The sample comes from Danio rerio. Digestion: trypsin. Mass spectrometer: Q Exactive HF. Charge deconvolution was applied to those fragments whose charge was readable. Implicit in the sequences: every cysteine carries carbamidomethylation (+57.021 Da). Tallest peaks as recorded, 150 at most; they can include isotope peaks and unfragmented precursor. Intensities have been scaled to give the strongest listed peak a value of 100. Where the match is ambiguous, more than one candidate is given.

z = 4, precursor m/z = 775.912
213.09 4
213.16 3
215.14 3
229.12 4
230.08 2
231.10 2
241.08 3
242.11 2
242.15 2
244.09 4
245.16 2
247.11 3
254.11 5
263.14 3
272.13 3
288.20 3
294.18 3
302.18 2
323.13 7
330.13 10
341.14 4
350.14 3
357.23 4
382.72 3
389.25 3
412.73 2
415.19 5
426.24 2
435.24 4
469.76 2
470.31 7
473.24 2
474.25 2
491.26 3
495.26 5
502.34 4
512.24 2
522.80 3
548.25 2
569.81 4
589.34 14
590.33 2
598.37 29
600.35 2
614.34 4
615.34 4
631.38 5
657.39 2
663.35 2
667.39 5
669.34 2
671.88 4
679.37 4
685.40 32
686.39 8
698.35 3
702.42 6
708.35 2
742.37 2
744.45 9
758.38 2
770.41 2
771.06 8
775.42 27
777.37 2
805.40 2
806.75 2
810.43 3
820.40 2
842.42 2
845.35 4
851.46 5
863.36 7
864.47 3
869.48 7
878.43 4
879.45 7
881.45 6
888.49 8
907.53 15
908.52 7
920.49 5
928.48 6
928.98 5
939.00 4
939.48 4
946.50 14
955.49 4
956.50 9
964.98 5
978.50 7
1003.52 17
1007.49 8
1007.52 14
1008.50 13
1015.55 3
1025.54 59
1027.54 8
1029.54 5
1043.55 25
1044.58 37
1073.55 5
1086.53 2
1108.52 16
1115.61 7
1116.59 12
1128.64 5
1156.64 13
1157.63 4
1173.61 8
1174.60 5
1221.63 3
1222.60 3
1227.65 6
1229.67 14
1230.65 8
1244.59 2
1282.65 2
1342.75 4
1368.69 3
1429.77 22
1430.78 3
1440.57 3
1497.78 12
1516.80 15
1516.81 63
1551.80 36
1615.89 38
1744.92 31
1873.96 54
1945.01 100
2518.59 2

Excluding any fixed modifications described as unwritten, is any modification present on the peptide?
Negative.

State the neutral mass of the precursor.
The expression (m/z − 1.00728) × 4 evaluates to 3099.619 Da.

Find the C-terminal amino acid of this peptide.
That is arginine (R).

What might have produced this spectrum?
RTVLQSPSSSIAEEVSSLNAHYLELLTR (almost certain)

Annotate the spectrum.
y3: 389.25
y4: 502.34
y5: 631.38
y6: 744.45
y7: 907.53
y8: 1044.58
y8^2: 522.80
y9: 1115.61
y10: 1229.67
y10^2: 615.34
y11: 1342.75
y11^2: 671.88
y12: 1429.77
y13: 1516.81
y14: 1615.89
y15: 1744.92
y16: 1873.96
y17: 1945.01
y18^2: 1029.54
y20^2: 1116.59
b3: 357.23
b4: 470.31
b5: 598.37
b6: 685.40
b8: 869.48
b8^2: 435.24
b9: 956.50
b10: 1043.55
b11: 1156.64
b12: 1227.65
b12^2: 614.34
y8-NH3: 1027.54
y11-NH3^2: 663.35
y15-NH3^2: 864.47
y16-H2O^2: 928.48
b6-H2O: 667.39
b7-H2O^2: 382.72
b8-H2O^2: 426.24
b9-NH3: 939.48
b9-H2O^2: 469.76
b10-H2O: 1025.54
b11-H2O^2: 569.81
a10: 1015.55
a11: 1128.64
int(VL): 213.16
int(LT): 215.14
int(EV): 229.12
int(LQ): 242.15
int(SPS-H2O): 254.11
int(SPS): 272.13
int(AEE): 330.13
y12 iso1: 1430.78

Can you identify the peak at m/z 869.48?
That peak, m/z 869.48, is b8: the first 8 residues (RTVLQSPS), charge 1+.